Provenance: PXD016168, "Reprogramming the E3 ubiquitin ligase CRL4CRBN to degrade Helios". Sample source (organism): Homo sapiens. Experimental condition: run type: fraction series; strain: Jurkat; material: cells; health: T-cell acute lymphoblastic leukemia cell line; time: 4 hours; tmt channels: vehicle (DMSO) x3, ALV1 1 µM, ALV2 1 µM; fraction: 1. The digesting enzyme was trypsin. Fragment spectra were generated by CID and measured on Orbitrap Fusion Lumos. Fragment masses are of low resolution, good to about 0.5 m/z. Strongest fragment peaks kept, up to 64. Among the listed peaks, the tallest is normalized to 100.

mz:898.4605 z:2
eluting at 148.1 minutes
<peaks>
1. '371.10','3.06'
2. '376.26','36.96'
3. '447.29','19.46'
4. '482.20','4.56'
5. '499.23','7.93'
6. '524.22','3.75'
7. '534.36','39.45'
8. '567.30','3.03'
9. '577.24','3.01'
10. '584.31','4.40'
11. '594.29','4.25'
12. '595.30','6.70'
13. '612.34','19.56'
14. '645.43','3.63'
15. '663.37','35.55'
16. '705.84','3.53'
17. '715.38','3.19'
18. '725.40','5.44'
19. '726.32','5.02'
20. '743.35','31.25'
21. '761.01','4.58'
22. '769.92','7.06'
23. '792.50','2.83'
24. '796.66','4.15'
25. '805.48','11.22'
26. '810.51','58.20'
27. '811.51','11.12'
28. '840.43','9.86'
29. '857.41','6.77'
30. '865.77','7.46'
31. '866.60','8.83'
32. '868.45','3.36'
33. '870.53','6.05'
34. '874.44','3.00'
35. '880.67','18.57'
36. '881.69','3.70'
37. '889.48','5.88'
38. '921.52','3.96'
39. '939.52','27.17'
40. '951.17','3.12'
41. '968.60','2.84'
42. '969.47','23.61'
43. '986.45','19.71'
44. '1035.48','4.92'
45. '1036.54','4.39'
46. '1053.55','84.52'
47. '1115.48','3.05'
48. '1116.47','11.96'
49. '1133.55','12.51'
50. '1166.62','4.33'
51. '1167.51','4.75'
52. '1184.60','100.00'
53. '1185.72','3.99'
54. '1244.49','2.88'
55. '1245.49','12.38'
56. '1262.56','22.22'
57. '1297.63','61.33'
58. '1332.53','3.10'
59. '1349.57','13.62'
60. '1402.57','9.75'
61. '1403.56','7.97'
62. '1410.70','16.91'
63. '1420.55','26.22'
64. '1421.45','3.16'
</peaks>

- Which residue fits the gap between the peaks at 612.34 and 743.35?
  Observed difference: 131.01. Matching residue: methionine (M). Residue mass: 131.04.

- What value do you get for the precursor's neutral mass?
  (m/z − 1.00728) × 2 = 1794.906 Da.

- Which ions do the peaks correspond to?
  376.26 (y1 +K(tmt)); 447.29 (y2 +A); 534.36 (y3 +S); 663.37 (y4 +E); 810.51 (y5 +F); 939.52 (y6 +E); 1053.55 (y7 +N); 1184.60 (y8 +M); 1297.63 (y9 +L); 1410.70 (y10 +L); 705.84 (y10^2); 769.92 (y11^2 +Q); 805.48 (y12^2 +A); 499.23 (b5); 612.34 (b6 +L); 743.35 (b7 +M); 857.41 (b8 +N); 986.45 (b9 +E); 1133.55 (b10 +F); 1262.56 (b11 +E); 1349.57 (b12 +S); 1420.55 (b13 +A); 645.43 (y4-H2O); 792.50 (y5-H2O); 921.52 (y6-H2O); 1035.48 (y7-H2O); 1166.62 (y8-H2O); 1167.51 (y8-NH3); 482.20 (b5-NH3); 594.29 (b6-H2O); 595.30 (b6-NH3); 725.40 (b7-H2O); 840.43 (b8-NH3); 969.47 (b9-NH3); 1115.48 (b10-H2O); 1116.47 (b10-NH3); 1244.49 (b11-H2O); 1245.49 (b11-NH3); 1332.53 (b12-NH3); 1402.57 (b13-H2O); 584.31 (a6); 715.38 (a7); 889.48 (precursor-H2O^2); 811.51 (y5 isotope); 1185.72 (y8 isotope); 1421.45 (b13 isotope)

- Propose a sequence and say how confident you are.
  * GEAQLLMNEFESAK(tmt) - almost certain